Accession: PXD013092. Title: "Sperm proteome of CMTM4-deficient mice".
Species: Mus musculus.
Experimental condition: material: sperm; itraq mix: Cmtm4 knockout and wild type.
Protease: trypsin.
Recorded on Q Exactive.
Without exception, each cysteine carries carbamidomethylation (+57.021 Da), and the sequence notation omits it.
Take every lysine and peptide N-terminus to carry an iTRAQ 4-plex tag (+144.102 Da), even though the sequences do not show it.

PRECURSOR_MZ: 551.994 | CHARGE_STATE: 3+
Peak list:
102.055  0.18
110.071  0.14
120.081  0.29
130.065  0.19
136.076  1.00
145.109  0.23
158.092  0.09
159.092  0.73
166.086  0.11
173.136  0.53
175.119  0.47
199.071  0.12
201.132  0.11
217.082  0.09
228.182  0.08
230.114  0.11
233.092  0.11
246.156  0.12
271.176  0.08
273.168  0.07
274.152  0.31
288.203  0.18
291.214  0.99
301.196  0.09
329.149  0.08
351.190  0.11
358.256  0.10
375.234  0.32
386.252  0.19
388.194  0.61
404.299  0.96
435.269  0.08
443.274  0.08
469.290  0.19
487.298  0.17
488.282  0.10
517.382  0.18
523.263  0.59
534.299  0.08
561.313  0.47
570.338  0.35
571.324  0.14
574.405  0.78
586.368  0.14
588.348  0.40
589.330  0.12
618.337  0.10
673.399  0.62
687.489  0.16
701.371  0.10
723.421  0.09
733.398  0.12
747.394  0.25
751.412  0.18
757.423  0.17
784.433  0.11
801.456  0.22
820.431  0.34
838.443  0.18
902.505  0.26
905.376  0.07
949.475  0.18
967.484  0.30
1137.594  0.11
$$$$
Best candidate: AGLTTYSELGILK
Match confidence: secure
Formula: C70[13C]6H128N16[15N]2O22; Calculated monoisotopic mass: 1652.9593 Da; Intensity explained: 47%; Bonds covered: 11 of 12; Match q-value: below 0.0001; From protein: Cation channel sperm-associated auxiliary subunit beta (Catsperb, A2RTF1); Stretches of unproven order: A1-G2
Marked peaks: 102.055 is imm E, 136.076 is imm Y, 145.109 is intact tag, 199.071 is SE-H2O internal, 217.082 is SE internal, 273.168 is b2, 291.214 is y1, 358.256 is a3, 386.252 is b3, 404.299 is y2, 469.290 is b4-H2O, 487.298 is b4, 517.382 is y3, 570.338 is b5-H2O, 574.405 is y4, 588.348 is b5, 687.489 is y5, 723.421 is a6, 733.398 is b6-H2O, 751.412 is b6, 820.431 is b7-H2O, 838.443 is b7, 949.475 is b8-H2O, 967.484 is b8, 1137.594 is b10